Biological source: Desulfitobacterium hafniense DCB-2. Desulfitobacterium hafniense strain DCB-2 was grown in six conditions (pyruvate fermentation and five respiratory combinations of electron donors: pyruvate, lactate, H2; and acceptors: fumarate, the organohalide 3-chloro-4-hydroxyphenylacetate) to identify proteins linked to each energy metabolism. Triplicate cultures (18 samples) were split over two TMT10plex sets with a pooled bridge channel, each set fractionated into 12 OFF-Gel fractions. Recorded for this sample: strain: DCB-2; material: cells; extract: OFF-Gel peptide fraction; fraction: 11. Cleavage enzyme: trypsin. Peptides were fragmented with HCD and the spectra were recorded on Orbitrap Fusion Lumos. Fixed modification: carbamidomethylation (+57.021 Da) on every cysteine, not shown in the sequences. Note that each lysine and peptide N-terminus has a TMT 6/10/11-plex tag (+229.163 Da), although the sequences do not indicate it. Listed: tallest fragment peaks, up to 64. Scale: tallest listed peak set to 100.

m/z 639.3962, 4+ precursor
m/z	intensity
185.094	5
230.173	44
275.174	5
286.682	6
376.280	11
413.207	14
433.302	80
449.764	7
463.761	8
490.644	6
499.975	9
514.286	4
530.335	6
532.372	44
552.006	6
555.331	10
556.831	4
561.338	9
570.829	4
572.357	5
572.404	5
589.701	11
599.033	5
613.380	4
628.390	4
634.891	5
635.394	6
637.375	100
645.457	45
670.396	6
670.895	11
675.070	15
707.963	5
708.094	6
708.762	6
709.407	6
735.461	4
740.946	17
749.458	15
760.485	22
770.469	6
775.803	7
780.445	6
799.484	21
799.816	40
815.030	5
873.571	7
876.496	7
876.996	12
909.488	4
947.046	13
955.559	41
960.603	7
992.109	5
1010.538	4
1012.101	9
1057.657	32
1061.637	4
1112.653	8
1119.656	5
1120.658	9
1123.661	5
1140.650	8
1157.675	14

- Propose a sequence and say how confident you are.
  1. WRPGAETLKPSLDLVGK (0.99)

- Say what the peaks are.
  376.280 y1+ +K, 433.302 y2+ +G, 532.372 y3+ +V, 645.457 y4+ +L, 760.485 y5+ +D, 873.571 y6+ +L, 960.603 y7+ +S, 1057.657 y8+ +P, 707.963 y9++ +K, 815.030 y11++ +TL, 992.109 y15++, 572.357 b2+ +WR, 286.682 b2++, 463.761 b6++, 514.286 b7++ +T, 1140.650 b8+ +L, 570.829 b8++, 749.458 b9++ +K, 499.975 b9+++, 561.338 b11+++ +PS, 599.033 b12+++ +L, 955.559 b13++ +D, 637.375 b13+++, 1012.101 b14++ +L, 675.070 b14+++, 1061.637 b15++ +V, 708.094 b15+++, 555.331 b2-NH3+, 709.407 b4-NH3+, 780.445 b5-NH3+, 909.488 b6-NH3+, 1010.538 b7-NH3+, 740.946 b9-NH3++, 947.046 b13-NH3++, 1112.653 a8+, 634.891 p-H2O++++, 185.094 internal PS, 413.207 internal PSLD, 572.404 internal TLK, 230.173 intact tag